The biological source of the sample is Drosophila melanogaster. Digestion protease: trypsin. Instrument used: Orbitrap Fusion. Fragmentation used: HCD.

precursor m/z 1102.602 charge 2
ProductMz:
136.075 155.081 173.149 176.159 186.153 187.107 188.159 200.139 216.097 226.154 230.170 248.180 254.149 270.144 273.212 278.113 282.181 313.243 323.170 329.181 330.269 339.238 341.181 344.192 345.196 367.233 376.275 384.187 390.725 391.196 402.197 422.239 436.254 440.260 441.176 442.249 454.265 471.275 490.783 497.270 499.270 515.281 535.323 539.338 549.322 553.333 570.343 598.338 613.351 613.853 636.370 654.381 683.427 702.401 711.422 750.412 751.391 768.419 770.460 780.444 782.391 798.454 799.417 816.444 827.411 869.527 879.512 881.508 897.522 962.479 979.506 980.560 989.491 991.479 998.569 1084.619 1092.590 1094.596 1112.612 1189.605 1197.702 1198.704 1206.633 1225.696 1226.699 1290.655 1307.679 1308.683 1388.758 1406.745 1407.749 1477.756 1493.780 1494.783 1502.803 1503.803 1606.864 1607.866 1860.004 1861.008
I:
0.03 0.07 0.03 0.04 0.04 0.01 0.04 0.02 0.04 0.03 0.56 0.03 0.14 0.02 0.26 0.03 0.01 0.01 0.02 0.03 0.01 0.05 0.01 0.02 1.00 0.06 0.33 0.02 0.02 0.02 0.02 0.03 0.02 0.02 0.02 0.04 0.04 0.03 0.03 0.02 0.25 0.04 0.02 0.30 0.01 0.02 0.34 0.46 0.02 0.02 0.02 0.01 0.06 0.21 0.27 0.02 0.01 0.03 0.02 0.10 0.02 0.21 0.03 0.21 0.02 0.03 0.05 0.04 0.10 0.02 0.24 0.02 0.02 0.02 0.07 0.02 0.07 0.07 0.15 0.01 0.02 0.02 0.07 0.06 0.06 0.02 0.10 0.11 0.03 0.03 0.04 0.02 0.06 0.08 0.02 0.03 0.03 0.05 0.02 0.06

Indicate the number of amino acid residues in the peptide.
15 residues long.

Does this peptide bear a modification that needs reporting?
Yes. Present: a TMT 6/10/11-plex tag on the N-terminus and a TMT 6/10/11-plex tag on K15.

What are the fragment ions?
{"b1": 345.196, "intact tag": 230.170, "b4": 598.338, "a4": 570.343, "y1": 376.275, "y2": 539.338, "b5": 711.422, "b3": 499.270, "y5": 979.506, "y3": 702.401, "y4": 816.444, "b6": 798.454, "b9": 1112.612, "internal PGV": 254.149, "y8 13C": 1308.683, "y8": 1307.679, "b6-18": 780.444, "b7": 897.522, "y10 13C": 1494.783, "b9-18": 1094.596, "internal PG": 155.081, "b8": 998.569, "y6": 1092.590, "y7": 1206.633, "y10": 1493.780, "b10 13C": 1226.699, "a5": 683.427, "b10": 1225.696, "internal PGVI": 367.233, "b7-18": 879.512, "y11 13C": 1607.866, "internal PGVIS": 454.265, "b2": 442.249, "y9 13C": 1407.749, "internal TN": 216.097, "internal TNI": 329.181, "a7": 869.527, "internal YN": 278.113, "y9": 1406.745, "a3": 471.275, "immonium Y": 136.075, "y4-17": 799.417, "b11": 1388.758, "b12 13C": 1503.803, "y11": 1606.864, "internal YNY": 441.176, "y14": 1860.004, "a10 13C": 1198.704, "a9": 1084.619, "internal SVTN": 402.197, "a10": 1197.702, "a6": 770.460, "b8-18": 980.560, "internal NIY": 391.196, "b12": 1502.803, "y8-17": 1290.655, "internal PGVISV": 553.333, "y5-17": 962.479, "internal SV": 187.107, "y7-17": 1189.605}

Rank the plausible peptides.
[+229.1629]-DPGVISVTNIYNYYK[+229.1629]
Certainty: firm, 99%

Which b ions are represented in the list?
b1, b2, b3, b4, b5, b6, b7, b8, b9, b10, b11 and b12.

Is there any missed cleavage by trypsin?
It has none.

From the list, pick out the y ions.
y1, y2, y3, y4, y5, y6, y7, y8, y9, y10, y11 and y14.

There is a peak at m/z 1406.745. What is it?
The signal at m/z 1406.745 is annotated y9: the last 9 residues (VTNIYNYYK), charge 1+.